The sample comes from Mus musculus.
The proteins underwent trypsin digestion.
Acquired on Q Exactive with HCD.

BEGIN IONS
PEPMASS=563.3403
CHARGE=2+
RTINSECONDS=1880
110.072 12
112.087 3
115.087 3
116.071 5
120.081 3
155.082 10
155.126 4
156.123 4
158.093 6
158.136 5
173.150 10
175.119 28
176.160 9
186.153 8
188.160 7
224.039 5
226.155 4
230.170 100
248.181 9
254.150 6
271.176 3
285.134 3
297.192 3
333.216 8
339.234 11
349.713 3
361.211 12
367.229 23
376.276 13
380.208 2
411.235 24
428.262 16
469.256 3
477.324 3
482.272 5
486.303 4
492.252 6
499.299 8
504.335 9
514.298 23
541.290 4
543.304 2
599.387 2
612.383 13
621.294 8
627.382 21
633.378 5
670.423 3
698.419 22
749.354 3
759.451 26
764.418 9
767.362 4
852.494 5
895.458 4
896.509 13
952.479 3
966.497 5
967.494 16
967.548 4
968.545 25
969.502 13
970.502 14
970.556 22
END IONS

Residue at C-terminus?
It is arginine (R).

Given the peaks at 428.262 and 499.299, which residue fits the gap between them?
Measured gap 71.037 versus residue mass 71.037: a match to alanine (A).

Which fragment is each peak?
mz,ion
175.119,y1
428.262,y4
499.299,y5
612.383,y6
759.451,y7
367.229,b1
514.298,b2
627.382,b3
698.419,b4
349.713,b4^2+
852.494,b6
158.093,y1-NH3
411.235,y4-NH3
482.272,y5-NH3
339.234,a1
486.303,a2
599.387,a3
670.423,a4
254.150,int PGV
110.072,imm H
112.087,imm R-NH3
120.081,imm F
230.170,intact tag

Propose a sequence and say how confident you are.
(+229.16)-HFLAPGVR (prob. 99%)

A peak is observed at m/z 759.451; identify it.
m/z 759.451 corresponds to y7, i.e. the last 7 residues (FLAPGVR), charge 1+.